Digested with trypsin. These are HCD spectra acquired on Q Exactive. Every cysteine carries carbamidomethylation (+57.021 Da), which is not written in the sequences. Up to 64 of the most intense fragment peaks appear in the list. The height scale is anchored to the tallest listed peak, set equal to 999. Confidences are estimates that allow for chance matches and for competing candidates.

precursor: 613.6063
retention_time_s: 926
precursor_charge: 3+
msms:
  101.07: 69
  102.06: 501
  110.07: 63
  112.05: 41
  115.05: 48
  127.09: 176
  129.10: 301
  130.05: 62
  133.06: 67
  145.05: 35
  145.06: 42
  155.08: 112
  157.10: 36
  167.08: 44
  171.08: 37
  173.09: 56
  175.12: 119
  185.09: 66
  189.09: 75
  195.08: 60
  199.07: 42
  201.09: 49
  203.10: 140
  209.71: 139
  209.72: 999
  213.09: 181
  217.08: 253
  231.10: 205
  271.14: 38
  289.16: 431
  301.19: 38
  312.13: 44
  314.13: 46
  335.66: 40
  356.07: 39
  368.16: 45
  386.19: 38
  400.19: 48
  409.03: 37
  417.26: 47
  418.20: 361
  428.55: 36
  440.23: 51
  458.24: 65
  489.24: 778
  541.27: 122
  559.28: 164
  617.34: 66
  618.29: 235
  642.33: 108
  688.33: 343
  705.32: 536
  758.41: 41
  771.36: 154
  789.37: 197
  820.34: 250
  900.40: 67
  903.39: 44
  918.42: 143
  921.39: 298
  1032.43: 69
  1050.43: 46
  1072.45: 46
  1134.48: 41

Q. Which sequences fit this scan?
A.
* KGGGGTTETETDSEAEGGR | very strong, 99%

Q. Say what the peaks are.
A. imm(E) 102.06, internal GG 115.05, internal EA-CO 173.09, y1 175.12, internal TT-H2O 185.09, internal TD-CO 189.09, internal TD-H2O 199.07, internal EA 201.09, internal TT 203.10, internal TE-H2O 213.09, internal TD 217.08, internal TE 231.10, b7-H2O++ 271.14, y3 289.16, b8-H2O++ 335.66, b9-H2O++ 386.19, y4-H2O 400.19, y4 418.20, b6-H2O 440.23, b6 458.24, y5 489.24, b7-H2O 541.27, b7 559.28, y6 618.29, b8 688.33, y7 705.32, b9-H2O 771.36, b9 789.37, y8 820.34, b10-H2O 900.40, y9-H2O 903.39, b10 918.42, y9 921.39, y10-H2O 1032.43, y10 1050.43

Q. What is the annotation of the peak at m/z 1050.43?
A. Peak at m/z 1050.43, assigned y10: the last 10 residues (ETDSEAEGGR), charge 1+.

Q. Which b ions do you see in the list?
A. b6, b7, b8, b9 and b10.

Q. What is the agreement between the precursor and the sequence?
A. The computed m/z is 613.6048; the error is therefore +2.4 ppm.